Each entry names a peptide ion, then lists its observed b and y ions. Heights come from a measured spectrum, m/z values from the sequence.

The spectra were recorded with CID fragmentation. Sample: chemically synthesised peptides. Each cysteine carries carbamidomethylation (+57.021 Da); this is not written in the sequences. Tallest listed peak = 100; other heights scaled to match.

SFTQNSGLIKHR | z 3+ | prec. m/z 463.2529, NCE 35
```text
156.593; 1 [y2++],
175.119; 1 [y1],
235.108; 11 [b2],
277.182; 1 [y4++],
312.178; 1 [y2],
333.724; 1 [y5++],
336.155; 2 [b3],
362.235; 1 [y6++],
405.751; 2 [y7++],
440.273; 2 [y3],
462.772; 1 [y8++],
464.214; 1 [b4],
526.802; 11 [y9++],
538.790; 1 [b10++],
553.357; 1 [y4],
577.325; 100 [y10++],
607.320; 1 [b11++],
650.860; 1 [y11++],
665.289; 1 [b6],
666.441; 1 [y5],
722.310; 1 [b7],
723.462; 1 [y6],
810.494; 1 [y7],
835.394; 1 [b8],
924.537; 1 [y8],
948.479; 1 [b9],
1076.573; 1 [b10]
```

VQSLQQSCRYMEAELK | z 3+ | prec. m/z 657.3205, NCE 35
```text
195.123; 1 [y3++],
228.134; 4 [b2],
260.197; 1 [y2],
295.163; 1 [y5++],
315.166; 1 [b3],
428.250; 1 [b4],
442.215; 1 [y7++],
460.277; 2 [y4],
520.266; 1 [y8++],
544.269; 1 [b9++],
556.309; 1 [b5],
589.319; 1 [y5],
600.281; 1 [y9++],
625.801; 2 [b10++],
643.797; 2 [y10++],
684.367; 1 [b6],
691.321; 1 [b11++],
707.826; 4 [y11++],
720.360; 1 [y6],
755.842; 1 [b12++],
771.856; 7 [y12++],
791.361; 1 [b13++],
828.398; 11 [y13++],
855.882; 2 [b14++],
871.914; 100 [y14++],
883.423; 1 [y7],
912.424; 1 [b15++],
931.430; 1 [b8],
935.943; 4 [y15++],
1039.524; 1 [y8],
1087.531; 1 [b9],
1199.555; 1 [y9],
1250.595; 1 [b10],
1286.587; 1 [y10],
1381.635; 1 [b11],
1510.678; 1 [b12]
```

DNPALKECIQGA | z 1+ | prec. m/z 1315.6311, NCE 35
```text
388.219; 1 [y4],
398.167; 6 [b4],
511.251; 17 [b5],
548.250; 1 [y5],
639.346; 6 [b6],
677.292; 1 [y6],
768.389; 37 [b7],
805.387; 43 [y7],
918.471; 29 [y8],
928.419; 22 [b8],
989.508; 7 [y9],
1041.503; 39 [b9],
1086.561; 82 [y10],
1169.562; 46 [b10],
1200.604; 100 [y11],
1226.583; 19 [b11]
```

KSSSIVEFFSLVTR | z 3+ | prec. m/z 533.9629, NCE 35
```text
152.087; 1 [b3++],
175.119; 10 [y1],
188.121; 1 [y3++],
216.134; 1 [b2],
244.663; 4 [y4++],
252.145; 1 [b5++],
276.167; 32 [y2],
288.179; 12 [y5++],
301.679; 1 [b6++],
303.166; 2 [b3],
361.713; 19 [y6++],
366.200; 6 [b7++],
375.235; 100 [y3],
390.198; 5 [b4],
435.248; 17 [y7++],
439.735; 21 [b8++],
488.319; 40 [y4],
499.769; 24 [y8++],
503.282; 15 [b5],
513.269; 42 [b9++],
549.303; 3 [y9++],
556.785; 36 [b10++],
575.351; 74 [y5],
602.351; 16 [b6],
613.327; 50 [b11++],
662.861; 54 [b12++],
713.385; 28 [b13++],
722.420; 21 [y6],
731.393; 28 [b7],
736.393; 3 [y13++],
869.488; 6 [y7],
878.462; 25 [b8],
998.531; 1 [y8],
1025.530; 8 [b9],
1097.599; 1 [y9],
1112.562; 4 [b10],
1225.646; 1 [b11],
1297.715; 1 [y11],
1324.715; 1 [b12]
```

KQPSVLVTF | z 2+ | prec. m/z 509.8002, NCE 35
```text
166.086; 37 [y1],
221.126; 7 [b4++],
257.161; 8 [b2],
267.134; 61 [y2],
327.203; 4 [b6++],
354.214; 2 [b3],
366.202; 7 [y3],
376.737; 6 [b7++],
427.261; 100 [b8++],
441.246; 3 [b4],
479.286; 21 [y4],
540.314; 16 [b5],
578.355; 3 [y5],
653.398; 11 [b6],
665.387; 1 [y6],
752.466; 92 [b7],
762.440; 21 [y7],
853.514; 55 [b8],
890.498; 2 [y8]
```

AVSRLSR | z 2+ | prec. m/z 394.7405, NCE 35
```text
171.113; 49 [b2],
175.119; 75 [y1],
258.145; 9 [b3],
262.151; 32 [y2],
264.169; 1 [b5++],
266.172; 11 [y4++],
309.688; 41 [y5++],
359.222; 20 [y6++],
375.235; 67 [y3],
414.246; 32 [b4],
527.330; 19 [b5],
531.336; 2 [y4],
614.362; 100 [b6],
618.368; 25 [y5],
717.437; 1 [y6]
```

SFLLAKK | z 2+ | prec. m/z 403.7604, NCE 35
```text
147.113; 5 [y1],
235.108; 41 [b2],
275.208; 3 [y2],
286.710; 5 [y5++],
346.245; 20 [y3],
348.192; 22 [b3],
360.244; 10 [y6++],
459.329; 42 [y4],
461.276; 5 [b4],
532.313; 6 [b5],
572.413; 100 [y5],
660.408; 1 [b6],
719.481; 1 [y6]
```

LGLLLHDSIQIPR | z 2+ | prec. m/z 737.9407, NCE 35
```text
272.172; 13 [y2],
284.197; 14 [b3],
324.216; 1 [b6++],
357.219; 1 [y6++],
385.256; 7 [y3],
397.281; 17 [b4],
425.245; 1 [b8++],
483.262; 12 [y8++],
510.365; 7 [b5],
513.314; 12 [y4],
539.804; 12 [y9++],
545.816; 1 [b10++],
596.346; 13 [y10++],
602.358; 2 [b11++],
626.398; 8 [y5],
647.424; 25 [b6],
652.888; 11 [y11++],
681.399; 11 [y12++],
713.430; 29 [y6],
762.451; 11 [b7],
828.457; 52 [y7],
849.483; 4 [b8],
962.567; 7 [b9],
965.516; 100 [y8],
1078.600; 30 [y9],
1090.625; 13 [b10],
1191.684; 4 [y10],
1203.710; 26 [b11],
1300.762; 3 [b12],
1304.769; 1 [y11]
```

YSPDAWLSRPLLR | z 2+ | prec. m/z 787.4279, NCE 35
```text
251.103; 1 [b2],
288.203; 1 [y2],
348.155; 1 [b3],
371.240; 1 [y6++],
401.287; 1 [y3],
427.782; 1 [y7++],
463.182; 1 [b4],
498.340; 15 [y4],
520.822; 2 [y8++],
534.219; 3 [b5],
538.762; 1 [b9++],
556.340; 100 [y9++],
587.288; 1 [b10++],
654.441; 8 [y5],
662.380; 12 [y11++],
700.372; 6 [b12++],
705.896; 4 [y12++],
720.299; 4 [b6],
741.473; 3 [y6],
833.383; 2 [b7],
854.557; 2 [y7],
920.415; 1 [b8],
1040.636; 2 [y8],
1076.516; 8 [b9],
1111.673; 1 [y9],
1173.569; 1 [b10],
1226.700; 1 [y10],
1286.653; 1 [b11],
1323.753; 1 [y11],
1399.737; 14 [b12],
1410.785; 1 [y12]
```

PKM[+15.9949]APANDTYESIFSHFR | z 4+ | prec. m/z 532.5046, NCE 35
```text
175.119; 3 [y1],
187.099; 1 [b3++],
222.617; 1 [b4++],
226.155; 4 [b2],
230.127; 5 [y3++],
269.482; 1 [y6+++],
271.144; 7 [b5++],
273.643; 6 [y4++],
298.492; 2 [y7+++],
306.662; 11 [b6++],
322.187; 11 [y2],
341.507; 3 [y8+++],
347.177; 24 [y5++],
363.684; 9 [b7++],
373.190; 3 [b3],
395.861; 8 [y9+++],
403.719; 10 [y6++],
421.197; 32 [b8++],
429.544; 6 [y10+++],
444.228; 12 [b4],
447.235; 32 [y7++],
459.246; 16 [y3],
467.886; 3 [y11+++],
471.721; 23 [b9++],
505.900; 13 [y12+++],
511.756; 58 [y8++],
529.579; 1 [y13+++],
541.280; 3 [b5],
546.278; 34 [y4],
553.253; 8 [b10++],
561.930; 18 [y14+++],
585.609; 5 [y15+++],
593.288; 100 [y9++],
602.610; 5 [b16+++],
612.317; 16 [b6],
617.774; 12 [b11++],
634.621; 7 [y16+++],
643.812; 79 [y10++],
661.290; 25 [b12++],
677.319; 13 [y17+++],
693.347; 57 [y5],
701.325; 53 [y11++],
717.832; 10 [b13++],
726.360; 6 [b7],
758.347; 44 [y12++],
791.366; 4 [b14++],
793.865; 8 [y13++],
806.431; 6 [y6],
834.882; 3 [b15++],
841.387; 4 [b8],
842.392; 6 [y14++],
877.910; 1 [y15++],
893.463; 10 [y7],
903.412; 1 [b16++],
942.435; 2 [b9],
951.428; 1 [y16++],
1015.475; 1 [y17++],
1022.505; 3 [y8],
1105.498; 1 [b10],
1185.569; 1 [y9],
1234.541; 1 [b11],
1286.616; 1 [y10],
1321.573; 1 [b12]
```

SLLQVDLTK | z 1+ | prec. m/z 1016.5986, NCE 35
```text
314.207; 10 [b3],
361.245; 32 [y3],
442.266; 30 [b4],
476.271; 96 [y4],
541.334; 38 [b5],
575.340; 98 [y5],
656.361; 93 [b6],
703.398; 54 [y6],
769.445; 81 [b7],
816.483; 100 [y7],
870.493; 87 [b8],
929.567; 6 [y8]
```

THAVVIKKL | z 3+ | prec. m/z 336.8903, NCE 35
```text
120.061; 1 [b2++],
132.102; 3 [y1],
194.650; 1 [y3++],
205.113; 1 [b4++],
239.114; 36 [b2],
251.192; 11 [y4++],
254.648; 1 [b5++],
260.197; 11 [y2],
300.726; 10 [y5++],
310.151; 8 [b3],
311.190; 6 [b6++],
350.260; 3 [y6++],
375.237; 1 [b7++],
385.779; 100 [y7++],
388.292; 26 [y3],
409.219; 26 [b4],
439.285; 22 [b8++],
454.308; 29 [y8++],
501.376; 18 [y4],
508.288; 18 [b5],
600.444; 10 [y5],
621.372; 4 [b6],
699.513; 1 [y6],
749.467; 1 [b7]
```

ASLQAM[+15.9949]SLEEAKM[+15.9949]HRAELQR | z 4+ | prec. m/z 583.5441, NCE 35
```text
175.119; 1 [y1],
258.152; 1 [y6+++],
272.160; 2 [b3],
273.156; 1 [y4++],
303.178; 1 [y2],
308.674; 1 [y5++],
352.850; 1 [y8+++],
386.725; 1 [y6++],
395.549; 1 [y9+++],
400.219; 5 [b4],
416.262; 1 [y3],
419.228; 5 [y10+++],
455.254; 2 [y7++],
462.242; 2 [y11+++],
471.256; 4 [b5],
505.256; 5 [y12+++],
520.578; 1 [b14+++],
528.772; 10 [y8++],
571.962; 17 [y14+++],
592.819; 2 [y9++],
596.291; 2 [b16+++],
616.341; 1 [y5],
618.292; 3 [b6],
620.973; 51 [y15+++],
628.338; 3 [y10++],
639.305; 7 [b17+++],
677.000; 2 [b18+++],
692.859; 4 [y11++],
711.834; 1 [b13++],
719.686; 6 [b19+++],
725.033; 100 [y18+++],
754.044; 18 [y19+++],
757.381; 30 [y12++],
772.442; 1 [y6],
780.363; 2 [b14++],
813.923; 1 [y13++],
818.408; 1 [b8],
857.439; 2 [y14++],
858.414; 1 [b15++],
909.501; 1 [y7],
930.956; 1 [y15++],
947.450; 1 [b9],
958.454; 1 [b17++],
966.475; 2 [y16++],
1030.504; 1 [y17++],
1056.537; 1 [y8],
1076.493; 1 [b10],
1130.562; 1 [y19++],
1275.625; 1 [b12]
```